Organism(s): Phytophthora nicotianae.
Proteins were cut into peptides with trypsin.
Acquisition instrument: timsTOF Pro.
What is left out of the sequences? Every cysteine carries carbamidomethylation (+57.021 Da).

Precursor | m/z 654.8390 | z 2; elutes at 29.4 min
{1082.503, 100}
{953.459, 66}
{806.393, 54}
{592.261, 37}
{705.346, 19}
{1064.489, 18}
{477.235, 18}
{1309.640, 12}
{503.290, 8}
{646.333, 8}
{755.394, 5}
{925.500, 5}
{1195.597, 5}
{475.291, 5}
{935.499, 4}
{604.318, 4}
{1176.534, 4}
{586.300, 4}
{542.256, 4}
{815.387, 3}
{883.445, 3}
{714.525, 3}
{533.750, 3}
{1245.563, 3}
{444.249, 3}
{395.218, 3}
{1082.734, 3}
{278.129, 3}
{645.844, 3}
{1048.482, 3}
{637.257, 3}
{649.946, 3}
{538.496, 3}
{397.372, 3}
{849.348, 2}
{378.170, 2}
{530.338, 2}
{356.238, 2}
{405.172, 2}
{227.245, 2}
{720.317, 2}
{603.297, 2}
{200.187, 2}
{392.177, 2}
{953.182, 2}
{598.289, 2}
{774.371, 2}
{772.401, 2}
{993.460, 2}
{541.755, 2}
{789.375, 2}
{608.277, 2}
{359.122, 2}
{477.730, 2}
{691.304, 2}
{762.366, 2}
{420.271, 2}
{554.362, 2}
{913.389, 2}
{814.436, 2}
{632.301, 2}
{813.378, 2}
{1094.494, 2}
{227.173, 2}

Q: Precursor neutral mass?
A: Result 1307.663 Da; calc: (m/z − 1.00728) × 2.

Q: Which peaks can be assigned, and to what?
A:
1082.503: y10
953.459: y9
806.393: y8
592.261: y6
705.346: y7
1064.489: y10-H2O
477.235: y5
503.290: b4
646.333: precursor-NH3^2
1195.597: y11
475.291: a4
645.844: precursor-H2O^2
378.170: internal EFT
598.289: y11^2
541.755: y10^2
789.375: y8-NH3
359.122: internal DGGE
814.436: b7-H2O
227.173: b2

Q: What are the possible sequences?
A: LIEFTIDGGESK
Match confidence: confident